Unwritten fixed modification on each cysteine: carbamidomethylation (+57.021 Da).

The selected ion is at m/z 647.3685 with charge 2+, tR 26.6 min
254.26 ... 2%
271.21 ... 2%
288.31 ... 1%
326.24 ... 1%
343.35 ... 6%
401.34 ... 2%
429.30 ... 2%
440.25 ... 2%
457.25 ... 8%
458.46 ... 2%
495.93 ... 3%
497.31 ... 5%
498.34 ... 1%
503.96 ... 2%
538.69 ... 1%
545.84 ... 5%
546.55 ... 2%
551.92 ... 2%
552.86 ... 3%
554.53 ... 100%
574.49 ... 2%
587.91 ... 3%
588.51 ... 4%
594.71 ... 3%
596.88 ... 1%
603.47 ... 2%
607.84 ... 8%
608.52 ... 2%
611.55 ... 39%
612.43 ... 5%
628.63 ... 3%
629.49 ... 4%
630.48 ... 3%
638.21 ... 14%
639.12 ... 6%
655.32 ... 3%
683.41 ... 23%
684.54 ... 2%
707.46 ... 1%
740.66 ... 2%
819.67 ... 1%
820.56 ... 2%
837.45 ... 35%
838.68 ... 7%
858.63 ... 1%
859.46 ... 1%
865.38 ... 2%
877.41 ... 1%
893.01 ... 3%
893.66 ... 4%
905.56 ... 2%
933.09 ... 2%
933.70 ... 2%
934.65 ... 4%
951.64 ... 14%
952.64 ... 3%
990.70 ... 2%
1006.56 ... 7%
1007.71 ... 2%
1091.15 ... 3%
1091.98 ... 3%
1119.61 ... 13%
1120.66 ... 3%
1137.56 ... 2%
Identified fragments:
  271.21 y2-NH3
  343.35 b3
  401.34 y3
  429.30 a4
  457.25 b4
  554.53 y9++ or b5
  611.55 y5
  612.43 y5 M+1
  638.21 prec-H2O++
  683.41 b6
  684.54 b6 M+1
  740.66 y6
  820.56 y7-NH3
  837.45 y7
  893.66 b8
  933.70 y8-H2O
  934.65 y8-NH3
  951.64 y8
  952.64 y8 M+1
  1006.56 b9
  1007.71 b9 M+1
  1119.61 b10
  1120.66 b10 M+1
Candidates, best first:
1) ADRNPEPILLR | near certain, 99%
PTMs: none; Precursor mass error: +1.8 ppm; Explained intensity: 73%; Backbone bonds with an ion: 7 of 10; Observed mass: 1292.722 Da; Specificity: one end was not made by the enzyme; Order not shown by the fragments: A1-R3, P7-I8

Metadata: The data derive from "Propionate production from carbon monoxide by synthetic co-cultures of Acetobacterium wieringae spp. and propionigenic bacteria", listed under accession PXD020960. Organisms in this study: Acetobacterium wieringae and Anaerotignum neopropionicum DSM 3847. The proteins had been digested by trypsin. Instrument = LTQ Orbitrap; fragmentation = CID. Low-resolution MS/MS; allow 0.5 m/z on fragment masses.